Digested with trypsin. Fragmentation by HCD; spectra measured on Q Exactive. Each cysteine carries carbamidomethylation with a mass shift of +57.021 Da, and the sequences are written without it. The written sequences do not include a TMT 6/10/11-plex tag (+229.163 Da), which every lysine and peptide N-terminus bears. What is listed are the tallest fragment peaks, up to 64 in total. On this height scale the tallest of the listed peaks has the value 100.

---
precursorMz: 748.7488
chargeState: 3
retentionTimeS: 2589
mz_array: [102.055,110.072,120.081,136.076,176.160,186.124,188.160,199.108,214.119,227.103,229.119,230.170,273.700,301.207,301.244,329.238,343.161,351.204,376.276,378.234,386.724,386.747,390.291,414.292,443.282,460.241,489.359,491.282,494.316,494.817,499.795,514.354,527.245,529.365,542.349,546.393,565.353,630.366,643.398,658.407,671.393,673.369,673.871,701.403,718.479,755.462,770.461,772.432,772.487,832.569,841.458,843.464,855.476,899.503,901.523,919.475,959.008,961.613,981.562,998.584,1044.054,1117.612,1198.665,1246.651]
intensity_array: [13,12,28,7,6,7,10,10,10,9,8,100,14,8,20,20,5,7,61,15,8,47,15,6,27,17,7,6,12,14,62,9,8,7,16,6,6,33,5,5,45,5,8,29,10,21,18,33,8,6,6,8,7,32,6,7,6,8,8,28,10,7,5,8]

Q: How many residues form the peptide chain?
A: A total of 15 residues.

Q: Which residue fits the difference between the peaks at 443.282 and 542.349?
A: It works out to 99.067, which fits valine (V) (residue mass 99.068).

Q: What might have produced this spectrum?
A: {"VNVEVEFAEPEPER[Methyl]K": 0.85, "none of these": 0.15}

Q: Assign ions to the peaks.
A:
y1 +K: 376.28
y2 +R[Methyl]: 546.39
y2 2+: 273.70
y4 +PE: 772.49
y4 2+: 386.75
y5 +E: 901.52
y6 +P: 998.58
y6 2+: 499.80
y8 +AE: 1198.67
y9 2+ +F: 673.37
b1 +V: 329.24
b2 +N: 443.28
b3 +V: 542.35
b4 +E: 671.39
b5 +V: 770.46
b6 +E: 899.50
b8 +FA: 1117.61
b9 +E: 1246.65
y2-NH3: 529.37
y3-NH3: 658.41
y4-NH3: 755.46
y4-NH3 2+: 378.23
y6-NH3: 981.56
y6-NH3 2+: 491.28
a1: 301.24
a3: 514.35
a4: 643.40
int(NV-CO): 186.12
int(EP-CO): 199.11
int(NV): 214.12
int(EP): 227.10
int(VE): 229.12
int(NVE): 343.16
imm E: 102.06
imm F: 120.08
intact tag: 230.17

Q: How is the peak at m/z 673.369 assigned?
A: Peak at m/z 673.369, assigned y9 2+: the last 9 residues (FAEPEPERK), charge 2+.

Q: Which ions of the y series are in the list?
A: y1, y2, y4, y5, y6, y8 and y9.